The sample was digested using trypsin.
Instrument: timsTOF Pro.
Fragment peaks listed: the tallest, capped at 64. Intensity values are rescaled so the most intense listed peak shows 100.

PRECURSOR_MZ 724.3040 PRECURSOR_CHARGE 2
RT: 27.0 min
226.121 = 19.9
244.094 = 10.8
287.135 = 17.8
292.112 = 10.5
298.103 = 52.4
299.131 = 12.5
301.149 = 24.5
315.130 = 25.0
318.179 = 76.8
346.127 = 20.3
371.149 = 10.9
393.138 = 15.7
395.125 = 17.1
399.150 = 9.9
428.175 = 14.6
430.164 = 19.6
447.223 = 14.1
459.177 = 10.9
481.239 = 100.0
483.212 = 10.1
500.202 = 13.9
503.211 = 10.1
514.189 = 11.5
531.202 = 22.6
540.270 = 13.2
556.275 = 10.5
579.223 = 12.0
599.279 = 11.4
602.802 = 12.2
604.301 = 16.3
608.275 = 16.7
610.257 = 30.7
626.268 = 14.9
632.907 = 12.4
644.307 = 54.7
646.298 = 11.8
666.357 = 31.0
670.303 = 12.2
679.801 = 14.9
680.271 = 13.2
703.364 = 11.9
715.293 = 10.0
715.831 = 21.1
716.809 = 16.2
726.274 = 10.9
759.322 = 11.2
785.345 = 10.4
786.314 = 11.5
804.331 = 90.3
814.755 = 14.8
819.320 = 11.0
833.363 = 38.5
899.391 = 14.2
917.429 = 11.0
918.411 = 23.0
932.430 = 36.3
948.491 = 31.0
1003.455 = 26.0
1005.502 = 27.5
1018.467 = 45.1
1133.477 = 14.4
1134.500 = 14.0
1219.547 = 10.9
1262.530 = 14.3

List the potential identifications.
  ANEDTLC(cam)YYGNK - 99%

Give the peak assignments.
244.094 → NE internal
287.135 → a3
298.103 → b3-17
301.149 → y3-17
315.130 → b3
318.179 → y3
346.127 → EDT internal
430.164 → b4
481.239 → y4
503.211 → a5
531.202 → b5
626.268 → b6-18
644.307 → y5
680.271 → y11-17^2
715.293 → prec-18^2
786.314 → b7-18
804.331 → b7
917.429 → y7
1018.467 → y8
1133.477 → y9
1262.530 → y10